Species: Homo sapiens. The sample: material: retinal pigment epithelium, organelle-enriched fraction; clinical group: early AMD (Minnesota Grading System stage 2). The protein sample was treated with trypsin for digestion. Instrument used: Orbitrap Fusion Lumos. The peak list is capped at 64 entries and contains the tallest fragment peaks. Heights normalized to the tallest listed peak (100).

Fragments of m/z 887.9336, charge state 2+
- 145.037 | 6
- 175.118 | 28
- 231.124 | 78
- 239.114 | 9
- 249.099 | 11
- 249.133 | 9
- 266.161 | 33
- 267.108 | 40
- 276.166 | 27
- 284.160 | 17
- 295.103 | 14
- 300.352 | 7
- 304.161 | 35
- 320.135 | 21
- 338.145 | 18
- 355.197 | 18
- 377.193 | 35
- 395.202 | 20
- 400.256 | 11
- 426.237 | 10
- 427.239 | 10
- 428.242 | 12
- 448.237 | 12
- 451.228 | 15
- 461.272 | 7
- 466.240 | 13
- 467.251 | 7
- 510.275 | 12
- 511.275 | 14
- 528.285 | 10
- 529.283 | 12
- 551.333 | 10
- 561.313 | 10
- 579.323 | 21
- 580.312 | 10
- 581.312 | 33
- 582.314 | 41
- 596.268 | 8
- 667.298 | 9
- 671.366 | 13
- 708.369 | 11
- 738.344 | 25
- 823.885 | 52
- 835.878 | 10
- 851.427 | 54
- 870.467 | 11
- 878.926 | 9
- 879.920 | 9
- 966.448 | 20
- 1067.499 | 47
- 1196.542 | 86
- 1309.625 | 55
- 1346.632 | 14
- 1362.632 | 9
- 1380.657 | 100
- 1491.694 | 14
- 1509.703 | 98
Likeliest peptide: KHEAIETDIAAYEER [confident, 99%]
PTMs: none | Elemental formula: C76H119N21O28 | Precursor mass error: -0.4 ppm | Matched intensity: 68% | Bond coverage: 13 of 14 | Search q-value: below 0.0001 | Protein match: Spectrin beta chain, non-erythrocytic 1 (SPTBN1, Q01082) | Position in protein: 463-477 | Residues whose order the peaks leave open: Y12-E13
Matched peaks: 175.118: y(1) +R, 304.161: y(2) +E, 596.268: y(4) +YE, 667.298: y(5) +A, 738.344: y(6) +A, 851.427: y(7) +I, 966.448: y(8) +D, 1067.499: y(9) +T, 1196.542: y(10) +E, 1309.625: y(11) +I, 1380.657: y(12) +A, 1509.703: y(13) +E, 823.885: y(14)^2 +H, 266.161: b(2) +KH, 395.202: b(3) +E, 466.240: b(4) +A, 579.323: b(5) +I, 708.369: b(6) +E, 1491.694: y(13)-H2O, 249.133: b(2)-NH3, 377.193: b(3)-H2O, 561.313: b(5)-H2O, 551.333: a(5), 878.926: precursor-H2O^2, 239.114: internal-HE-CO, 249.099: internal-HE-H2O, 267.108: internal-HE, 320.135: internal-HEA-H2O, 338.145: internal-HEA, 451.228: internal-HEAI